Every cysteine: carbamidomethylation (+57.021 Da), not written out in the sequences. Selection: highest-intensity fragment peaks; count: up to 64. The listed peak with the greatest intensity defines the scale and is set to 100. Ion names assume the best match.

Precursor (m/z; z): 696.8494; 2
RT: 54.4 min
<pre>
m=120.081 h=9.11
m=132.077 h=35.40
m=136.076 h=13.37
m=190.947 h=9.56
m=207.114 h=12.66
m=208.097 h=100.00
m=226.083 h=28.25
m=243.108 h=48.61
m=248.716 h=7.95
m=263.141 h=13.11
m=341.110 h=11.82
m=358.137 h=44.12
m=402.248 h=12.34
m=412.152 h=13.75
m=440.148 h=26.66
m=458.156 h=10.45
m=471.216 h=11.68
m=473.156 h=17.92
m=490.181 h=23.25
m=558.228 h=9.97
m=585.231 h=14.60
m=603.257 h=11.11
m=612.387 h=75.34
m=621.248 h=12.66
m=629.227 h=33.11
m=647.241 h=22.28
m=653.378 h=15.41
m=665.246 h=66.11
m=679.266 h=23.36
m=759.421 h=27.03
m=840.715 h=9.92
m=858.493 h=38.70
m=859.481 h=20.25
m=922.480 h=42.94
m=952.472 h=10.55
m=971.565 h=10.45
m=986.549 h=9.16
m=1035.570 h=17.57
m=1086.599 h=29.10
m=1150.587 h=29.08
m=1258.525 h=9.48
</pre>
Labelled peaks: 402.248 [y4] | 612.387 [y6 +PL] | 759.421 [y7 +M[Oxidation]] | 922.480 [y8 +Y] | 1035.570 [y9 +I] | 1150.587 [y10 +D] | 243.108 [b2 +NQ] | 358.137 [b3 +D] | 471.216 [b4 +I] | 971.565 [y9-64] | 1086.599 [y10-64] | 226.083 [b2-17] | 341.110 [b3-17] | 136.076 [Y immonium]
ID: NQDIYM[Oxidation]PLGGLR [confident]
Formula: C60H97N17O19S | Calculated monoisotopic mass: 1391.6867 Da | Protein: Aminopeptidase (AO090023000645, Q2UGZ9) | Protein positions: 768-779 | Observed mass: 1391.684 Da | Residues the ladder does not order: N1-Q2, P7-L8, G9-R12

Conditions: The study covers Lathyrus oleraceus and Aspergillus oryzae RIB40. Conditions of this sample: material: aqueous extract of colonized pea; time: 7 days; medium: whole yellow pea (solid-state fermentation). Digestion was done with trypsin. These spectra were measured on Orbitrap Exploris 480.